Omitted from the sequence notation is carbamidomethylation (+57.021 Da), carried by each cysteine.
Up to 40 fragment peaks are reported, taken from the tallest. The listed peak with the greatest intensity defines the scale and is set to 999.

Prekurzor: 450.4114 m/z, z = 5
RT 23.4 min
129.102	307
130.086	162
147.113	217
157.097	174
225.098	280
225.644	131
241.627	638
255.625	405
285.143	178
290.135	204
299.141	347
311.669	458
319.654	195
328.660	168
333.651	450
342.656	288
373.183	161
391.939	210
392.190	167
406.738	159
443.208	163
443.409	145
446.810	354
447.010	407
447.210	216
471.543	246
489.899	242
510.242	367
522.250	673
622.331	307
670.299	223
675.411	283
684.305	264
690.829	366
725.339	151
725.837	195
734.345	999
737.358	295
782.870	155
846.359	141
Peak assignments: 147.113 = y1, 225.644 = y3++, 622.331 = y5, 311.669 = y5++, 737.358 = y6, 690.829 = y12++, 734.345 = y13++, 489.899 = y13+++, 782.870 = y14++, 522.250 = y14+++, 373.183 = b3, 510.242 = b4, 255.625 = b4++, 299.141 = b5++, 684.305 = b6, 342.656 = b6++, 290.135 = b8+++, 471.543 = b13+++, 129.102 = y1-H2O, 130.086 = y1-NH3, 725.339 = y13-H2O++, 725.837 = y13-NH3++, 333.651 = b6-H2O++, 446.810 = precursor-H2O^5, 447.010 = precursor-NH3^5, 225.098 = internal-HS, 447.210 = precursor-NH3^5 13C
First choice: SERHSSPSGSRDEVDGDRFK (confident)
Theoretical neutral mass: 2247.0264 Da
Intensity explained: 75%
Bonds covered: 11 of 19
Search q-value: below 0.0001
Taxon: Trichoplusia ni
Observed mass: 2247.021 Da

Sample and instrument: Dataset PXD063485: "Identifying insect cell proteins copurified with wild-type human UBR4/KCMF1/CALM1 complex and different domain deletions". Organism of origin: Trichoplusia ni. Experimental condition: strain: High Five cells; material: purified recombinant human UBR4/KCMF1/CALM1 complex with copurified insect proteins; extract: HisTrap affinity and size-exclusion purification. The enzyme used for digestion was trypsin. Setup: Orbitrap Exploris 480, HCD.